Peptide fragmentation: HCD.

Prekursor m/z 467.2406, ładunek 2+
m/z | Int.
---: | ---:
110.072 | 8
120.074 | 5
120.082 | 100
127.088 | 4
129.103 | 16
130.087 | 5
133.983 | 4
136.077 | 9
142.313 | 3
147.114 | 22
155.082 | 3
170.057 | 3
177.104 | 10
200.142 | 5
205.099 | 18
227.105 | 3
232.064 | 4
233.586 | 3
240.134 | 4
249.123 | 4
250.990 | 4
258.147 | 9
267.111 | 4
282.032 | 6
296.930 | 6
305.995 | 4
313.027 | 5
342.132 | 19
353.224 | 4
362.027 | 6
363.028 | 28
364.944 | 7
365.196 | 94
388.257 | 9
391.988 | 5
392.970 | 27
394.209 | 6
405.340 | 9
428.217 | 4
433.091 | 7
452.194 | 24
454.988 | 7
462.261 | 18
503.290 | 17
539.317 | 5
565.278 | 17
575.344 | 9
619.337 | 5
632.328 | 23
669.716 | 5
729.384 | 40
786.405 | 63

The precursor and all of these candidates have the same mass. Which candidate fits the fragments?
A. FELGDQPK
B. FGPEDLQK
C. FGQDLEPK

B: FGPEDLQK.

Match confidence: 99%
Peak assignments: {"y1 +K": 147.114, "y3 +LQ": 388.257, "y4 +D": 503.290, "y5 +E": 632.328, "y6 +P": 729.384, "y6(2+)": 365.196, "y7 +G": 786.405, "b2 +FG": 205.099, "y1-H2O": 129.103, "y1-NH3": 130.087, "y2-NH3": 258.147, "a2": 177.104, "int. GP-CO": 127.088, "int. GP": 155.082, "int. PE": 227.105, "int. PED": 342.132, "imm. F": 120.082}